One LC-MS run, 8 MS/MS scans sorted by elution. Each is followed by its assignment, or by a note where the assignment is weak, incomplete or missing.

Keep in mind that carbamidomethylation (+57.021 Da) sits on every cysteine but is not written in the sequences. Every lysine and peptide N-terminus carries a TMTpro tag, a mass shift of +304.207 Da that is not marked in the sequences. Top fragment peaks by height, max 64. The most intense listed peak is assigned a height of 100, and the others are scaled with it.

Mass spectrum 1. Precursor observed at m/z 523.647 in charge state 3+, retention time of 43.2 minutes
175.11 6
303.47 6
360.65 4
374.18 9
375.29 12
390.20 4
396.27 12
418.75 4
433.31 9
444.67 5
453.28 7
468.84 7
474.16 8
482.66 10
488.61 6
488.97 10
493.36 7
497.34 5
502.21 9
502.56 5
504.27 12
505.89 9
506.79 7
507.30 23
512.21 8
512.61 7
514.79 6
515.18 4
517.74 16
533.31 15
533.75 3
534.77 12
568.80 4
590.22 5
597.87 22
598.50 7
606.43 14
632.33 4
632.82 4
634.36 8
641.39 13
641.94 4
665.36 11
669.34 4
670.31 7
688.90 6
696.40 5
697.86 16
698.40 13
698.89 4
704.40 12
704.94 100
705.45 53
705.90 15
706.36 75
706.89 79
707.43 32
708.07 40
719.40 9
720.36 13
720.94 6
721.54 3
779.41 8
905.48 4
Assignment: SDDQVKIR - 35%; or SDDQVKLR - 15%
These differ only by I and L, which have the same mass.
Peak annotations for the leading candidate: y1 = 175.11, y3 = 720.36, b2 = 507.30, b6^2 = 641.39, b7^2 = 697.86, parent-H2O^3 = 517.74

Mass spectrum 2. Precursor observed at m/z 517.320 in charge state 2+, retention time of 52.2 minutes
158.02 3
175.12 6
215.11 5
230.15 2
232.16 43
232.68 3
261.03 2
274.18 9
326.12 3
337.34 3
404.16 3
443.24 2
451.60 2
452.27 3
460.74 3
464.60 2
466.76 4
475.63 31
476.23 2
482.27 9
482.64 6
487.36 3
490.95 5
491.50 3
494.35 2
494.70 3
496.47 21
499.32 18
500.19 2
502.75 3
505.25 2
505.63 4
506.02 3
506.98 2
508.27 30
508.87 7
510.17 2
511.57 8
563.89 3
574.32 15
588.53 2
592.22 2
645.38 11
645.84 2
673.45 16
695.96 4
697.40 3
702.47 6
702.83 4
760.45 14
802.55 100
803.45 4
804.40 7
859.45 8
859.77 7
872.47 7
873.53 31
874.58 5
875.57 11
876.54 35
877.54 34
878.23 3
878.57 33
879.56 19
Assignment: GLVVEGR - 20%; or GIVVEGR - 20%
These differ only by I and L, which have the same mass.
Peak annotations for the leading candidate: y1 = 175.12, y2 = 232.16, b2 = 475.63, b3 = 574.32, b4 = 673.45, b5 = 802.55, b6 = 859.45, y2-NH3 = 215.11, y4-NH3 = 443.24, a4 = 645.38, parent-H2O^2 = 508.27, b5 13C = 803.45

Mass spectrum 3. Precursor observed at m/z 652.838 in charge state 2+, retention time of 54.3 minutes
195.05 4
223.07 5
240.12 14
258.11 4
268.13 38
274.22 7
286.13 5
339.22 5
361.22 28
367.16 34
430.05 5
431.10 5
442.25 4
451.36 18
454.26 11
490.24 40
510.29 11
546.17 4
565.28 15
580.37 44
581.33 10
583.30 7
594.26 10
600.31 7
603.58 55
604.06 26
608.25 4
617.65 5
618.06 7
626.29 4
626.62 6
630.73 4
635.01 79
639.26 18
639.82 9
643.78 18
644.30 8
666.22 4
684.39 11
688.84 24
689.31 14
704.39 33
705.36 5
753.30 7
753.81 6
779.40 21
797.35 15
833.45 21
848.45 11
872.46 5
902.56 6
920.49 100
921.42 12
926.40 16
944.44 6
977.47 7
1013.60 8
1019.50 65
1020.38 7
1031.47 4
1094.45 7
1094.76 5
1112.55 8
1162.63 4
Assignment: unidentified

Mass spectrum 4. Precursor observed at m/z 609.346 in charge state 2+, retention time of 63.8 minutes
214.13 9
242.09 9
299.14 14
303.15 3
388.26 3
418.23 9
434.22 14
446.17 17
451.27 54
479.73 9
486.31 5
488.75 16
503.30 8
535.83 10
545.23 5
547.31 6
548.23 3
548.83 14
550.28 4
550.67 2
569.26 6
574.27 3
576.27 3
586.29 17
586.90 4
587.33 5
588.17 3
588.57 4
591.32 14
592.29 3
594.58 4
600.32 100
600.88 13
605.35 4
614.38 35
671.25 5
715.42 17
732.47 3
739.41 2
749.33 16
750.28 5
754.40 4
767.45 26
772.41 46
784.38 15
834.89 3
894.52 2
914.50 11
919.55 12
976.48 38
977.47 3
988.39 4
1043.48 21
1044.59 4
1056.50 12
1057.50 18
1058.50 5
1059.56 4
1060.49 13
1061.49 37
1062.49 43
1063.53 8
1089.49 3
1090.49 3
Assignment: unknown

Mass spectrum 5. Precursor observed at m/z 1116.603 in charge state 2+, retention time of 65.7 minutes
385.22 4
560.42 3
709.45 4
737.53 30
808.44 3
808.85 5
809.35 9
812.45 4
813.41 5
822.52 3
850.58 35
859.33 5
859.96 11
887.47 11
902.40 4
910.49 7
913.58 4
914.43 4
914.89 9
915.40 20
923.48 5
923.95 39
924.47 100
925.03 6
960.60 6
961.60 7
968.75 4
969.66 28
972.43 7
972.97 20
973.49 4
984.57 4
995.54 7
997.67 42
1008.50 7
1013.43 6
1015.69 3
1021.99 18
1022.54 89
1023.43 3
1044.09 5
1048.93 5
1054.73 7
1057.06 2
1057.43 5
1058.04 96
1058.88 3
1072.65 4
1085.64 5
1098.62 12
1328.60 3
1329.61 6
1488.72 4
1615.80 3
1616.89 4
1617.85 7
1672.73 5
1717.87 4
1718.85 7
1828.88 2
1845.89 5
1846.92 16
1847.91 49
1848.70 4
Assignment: no reliable match

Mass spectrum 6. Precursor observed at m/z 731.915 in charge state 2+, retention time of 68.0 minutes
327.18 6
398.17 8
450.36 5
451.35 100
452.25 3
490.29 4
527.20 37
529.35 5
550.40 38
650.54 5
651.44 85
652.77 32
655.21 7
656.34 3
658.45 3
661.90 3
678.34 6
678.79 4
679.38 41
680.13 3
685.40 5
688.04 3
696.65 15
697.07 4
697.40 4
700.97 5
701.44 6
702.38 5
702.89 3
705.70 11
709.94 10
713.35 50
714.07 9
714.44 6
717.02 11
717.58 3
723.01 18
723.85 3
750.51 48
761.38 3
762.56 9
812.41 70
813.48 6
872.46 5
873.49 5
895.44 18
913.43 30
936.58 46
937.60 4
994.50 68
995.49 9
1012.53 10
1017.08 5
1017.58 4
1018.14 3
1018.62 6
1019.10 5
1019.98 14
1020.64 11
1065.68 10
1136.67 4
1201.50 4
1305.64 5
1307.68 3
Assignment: no confident match

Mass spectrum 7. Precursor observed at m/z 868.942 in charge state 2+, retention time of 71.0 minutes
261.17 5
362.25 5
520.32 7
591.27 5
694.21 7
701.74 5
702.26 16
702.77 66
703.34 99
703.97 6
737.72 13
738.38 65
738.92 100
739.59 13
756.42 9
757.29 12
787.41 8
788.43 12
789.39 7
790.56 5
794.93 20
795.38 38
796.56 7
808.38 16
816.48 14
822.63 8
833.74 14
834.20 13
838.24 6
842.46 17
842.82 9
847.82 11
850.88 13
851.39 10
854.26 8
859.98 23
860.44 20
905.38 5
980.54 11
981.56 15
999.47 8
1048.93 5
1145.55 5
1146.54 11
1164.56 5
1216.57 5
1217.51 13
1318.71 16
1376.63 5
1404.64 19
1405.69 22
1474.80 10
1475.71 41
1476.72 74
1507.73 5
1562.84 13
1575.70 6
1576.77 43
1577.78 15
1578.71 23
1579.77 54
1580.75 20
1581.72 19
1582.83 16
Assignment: no confident match

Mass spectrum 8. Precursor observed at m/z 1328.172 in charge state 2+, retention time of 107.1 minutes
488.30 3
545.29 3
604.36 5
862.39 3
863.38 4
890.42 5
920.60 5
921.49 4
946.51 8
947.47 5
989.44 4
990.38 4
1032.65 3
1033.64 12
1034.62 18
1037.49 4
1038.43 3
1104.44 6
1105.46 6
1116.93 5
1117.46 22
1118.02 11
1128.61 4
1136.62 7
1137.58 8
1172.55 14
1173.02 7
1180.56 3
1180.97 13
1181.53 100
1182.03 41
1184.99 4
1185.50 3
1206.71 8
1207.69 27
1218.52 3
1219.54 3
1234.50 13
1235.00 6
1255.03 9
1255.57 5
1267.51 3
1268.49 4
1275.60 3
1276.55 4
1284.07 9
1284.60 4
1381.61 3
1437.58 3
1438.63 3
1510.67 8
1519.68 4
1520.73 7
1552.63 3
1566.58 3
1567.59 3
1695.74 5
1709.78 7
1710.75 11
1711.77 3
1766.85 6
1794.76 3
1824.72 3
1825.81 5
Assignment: no reliable match

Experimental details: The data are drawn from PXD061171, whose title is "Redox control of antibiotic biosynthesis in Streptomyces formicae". The sample was prepared from Streptomyces formicae. The sample: material: whole-cell biomass; medium: SFM agar; time: 5 days growth. Digestion enzyme: trypsin. Instrument and fragmentation method: Orbitrap Eclipse, CID. MS2 resolution: low (0.5 m/z tolerance).